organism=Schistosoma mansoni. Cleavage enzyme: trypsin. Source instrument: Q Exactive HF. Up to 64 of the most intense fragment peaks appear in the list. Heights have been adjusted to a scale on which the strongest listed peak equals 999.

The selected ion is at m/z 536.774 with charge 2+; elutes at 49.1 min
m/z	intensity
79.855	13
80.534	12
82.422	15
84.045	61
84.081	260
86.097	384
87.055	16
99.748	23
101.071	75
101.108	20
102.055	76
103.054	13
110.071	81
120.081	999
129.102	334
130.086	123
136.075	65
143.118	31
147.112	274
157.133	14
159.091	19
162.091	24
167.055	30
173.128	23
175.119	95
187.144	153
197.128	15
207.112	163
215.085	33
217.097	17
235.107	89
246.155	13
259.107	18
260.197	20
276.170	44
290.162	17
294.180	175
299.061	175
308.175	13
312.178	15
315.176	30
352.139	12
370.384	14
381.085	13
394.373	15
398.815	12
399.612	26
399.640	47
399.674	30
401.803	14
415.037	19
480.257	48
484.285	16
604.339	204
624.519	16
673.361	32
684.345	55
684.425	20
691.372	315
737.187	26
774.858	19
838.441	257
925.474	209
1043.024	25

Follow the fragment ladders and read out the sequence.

Precursor (2+) at m/z 536.774: neutral mass 1071.533 Da.

y-ion series, C-terminus onward, starting at 19.018 (water plus a proton):
y1 175.119: +156.101 = R
y2 246.155: +71.036 = A
y(n) 604.339: +358.184 = an unresolved gap
y(n) 691.372: +87.033 = S
y(n) 838.441: +147.069 = F
y(n) 925.474: +87.033 = S
Spacing between the final y ion and MH+: 147.07 = F

That gives FSFS{358.184}AR; these steps do not settle the rest.

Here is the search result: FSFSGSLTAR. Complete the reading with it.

Gap 358.184 -> GSLT (358.185)
Peptide mass: 1071.535 Da (calculated).

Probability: 99%
Assigned peaks: y1 175.119, y2 246.155, y6 604.339, y7 691.372, y8 838.441, y9 925.474, b2 235.107, y7-H2O 673.361, b2-H2O 217.097, a2 207.112, imm(L/I) 86.097, imm(F) 120.081